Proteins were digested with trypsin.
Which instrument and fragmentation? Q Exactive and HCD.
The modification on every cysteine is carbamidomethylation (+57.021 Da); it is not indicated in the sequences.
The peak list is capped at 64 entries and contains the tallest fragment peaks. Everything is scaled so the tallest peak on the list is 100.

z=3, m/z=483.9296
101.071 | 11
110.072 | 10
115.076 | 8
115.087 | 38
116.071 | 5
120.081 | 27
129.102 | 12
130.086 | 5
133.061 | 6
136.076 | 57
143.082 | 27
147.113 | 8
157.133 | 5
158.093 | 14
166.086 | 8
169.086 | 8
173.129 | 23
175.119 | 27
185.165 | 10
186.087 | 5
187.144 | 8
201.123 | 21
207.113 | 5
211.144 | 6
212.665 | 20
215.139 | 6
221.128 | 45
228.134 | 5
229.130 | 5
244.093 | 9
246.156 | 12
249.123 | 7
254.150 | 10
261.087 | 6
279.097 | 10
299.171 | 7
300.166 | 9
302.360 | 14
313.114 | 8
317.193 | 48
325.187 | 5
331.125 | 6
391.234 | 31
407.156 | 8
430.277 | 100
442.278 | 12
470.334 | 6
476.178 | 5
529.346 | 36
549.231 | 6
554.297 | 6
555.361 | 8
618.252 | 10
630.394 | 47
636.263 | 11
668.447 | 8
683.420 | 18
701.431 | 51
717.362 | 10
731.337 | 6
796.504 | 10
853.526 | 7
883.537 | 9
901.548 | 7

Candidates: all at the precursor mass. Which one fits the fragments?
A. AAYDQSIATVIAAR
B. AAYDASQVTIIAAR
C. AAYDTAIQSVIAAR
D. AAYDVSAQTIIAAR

A

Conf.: 99%
Peaks accounted for:
101.071 Q immonium
115.087 a2
136.076 Y immonium
143.082 b2
158.093 y1-NH3
173.129 internal SI-CO
175.119 y1
201.123 internal SI
229.130 y2-NH3
244.093 internal DQ
246.156 y2
279.097 internal YD
300.166 y3-NH3
313.114 internal DQS-H2O
317.193 y3
331.125 internal DQS
407.156 internal YDQ
430.277 y4
529.346 y5
549.231 b5
618.252 b6-H2O
630.394 y6
636.263 b6
683.420 y7-H2O
701.431 y7
731.337 b7-H2O
796.504 y8-H2O
883.537 y9-H2O
901.548 y9